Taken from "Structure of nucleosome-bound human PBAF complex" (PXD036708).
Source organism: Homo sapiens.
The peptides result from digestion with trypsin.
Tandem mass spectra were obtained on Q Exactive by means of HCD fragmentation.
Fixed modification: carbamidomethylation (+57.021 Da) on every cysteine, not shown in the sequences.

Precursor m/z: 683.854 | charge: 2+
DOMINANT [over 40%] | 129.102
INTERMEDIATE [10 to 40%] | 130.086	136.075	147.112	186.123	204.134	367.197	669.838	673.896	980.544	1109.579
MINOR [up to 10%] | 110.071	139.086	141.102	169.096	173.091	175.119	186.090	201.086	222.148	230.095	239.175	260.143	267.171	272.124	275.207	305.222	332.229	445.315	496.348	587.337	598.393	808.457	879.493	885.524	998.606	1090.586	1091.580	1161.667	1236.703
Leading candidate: M(+15.99)KE(-18.01)TAEAYLGKK
Probability correct: 65%
Labelled peaks:
y1-H2O 129.102
y1 147.112
immonium Y 136.075
y1-NH3 130.086
y9 980.544
y3 332.229
y7 808.457
y4 445.315
y8 879.493
y10 1091.580
y2 275.207
internal AEA 272.124